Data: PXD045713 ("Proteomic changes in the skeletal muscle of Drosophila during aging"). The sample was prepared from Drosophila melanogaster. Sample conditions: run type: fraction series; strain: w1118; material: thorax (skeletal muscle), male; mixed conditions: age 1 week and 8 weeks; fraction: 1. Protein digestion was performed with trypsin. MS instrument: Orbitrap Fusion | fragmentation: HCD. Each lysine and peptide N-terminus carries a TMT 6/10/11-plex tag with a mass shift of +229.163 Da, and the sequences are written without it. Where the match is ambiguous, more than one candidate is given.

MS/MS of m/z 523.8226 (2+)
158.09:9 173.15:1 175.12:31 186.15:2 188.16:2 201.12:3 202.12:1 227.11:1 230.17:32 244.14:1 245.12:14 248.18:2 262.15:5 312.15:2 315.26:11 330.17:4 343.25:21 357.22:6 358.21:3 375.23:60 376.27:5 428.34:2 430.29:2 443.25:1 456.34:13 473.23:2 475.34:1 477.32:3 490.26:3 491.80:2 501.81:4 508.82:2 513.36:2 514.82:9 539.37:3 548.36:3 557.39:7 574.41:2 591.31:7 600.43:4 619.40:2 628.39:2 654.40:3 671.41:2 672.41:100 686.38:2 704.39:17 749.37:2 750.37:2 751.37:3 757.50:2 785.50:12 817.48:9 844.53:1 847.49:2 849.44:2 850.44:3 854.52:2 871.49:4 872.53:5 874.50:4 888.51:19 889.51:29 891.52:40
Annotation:
  175.12 y1
  262.15 y2
  375.23 y3
  490.26 y4
  591.31 y5
  704.39 y6
  343.25 b1
  456.34 b2
  557.39 b3
  672.41 b4
  785.50 b5
  872.53 b6
  158.09 y1-NH3
  244.14 y2-H2O
  245.12 y2-NH3
  357.22 y3-H2O
  358.21 y3-NH3
  473.23 y4-NH3
  686.38 y6-H2O
  539.37 b3-H2O
  654.40 b4-H2O
  854.52 b6-H2O
  315.26 a1
  428.34 a2
  757.50 a5
  844.53 a6
  514.82 parent-H2O^2
  201.12 int IS
  312.15 int LTD-H2O
  330.17 int LTD
  443.25 int LTDI
  230.17 whole tag
Assignment: LLTDISR
Assignment confidence: 0.85
Competing matches: IITDISR (0.15)
Mass alone cannot separate the I and L versions.
Mods: only the fixed ones
Formula: C43[13C]4H84N11[15N]O14
Error: -2.7 ppm
Intensity explained: 71%
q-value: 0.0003
Measured neutral mass: 1045.631 Da
Order not fixed by the main ion series: none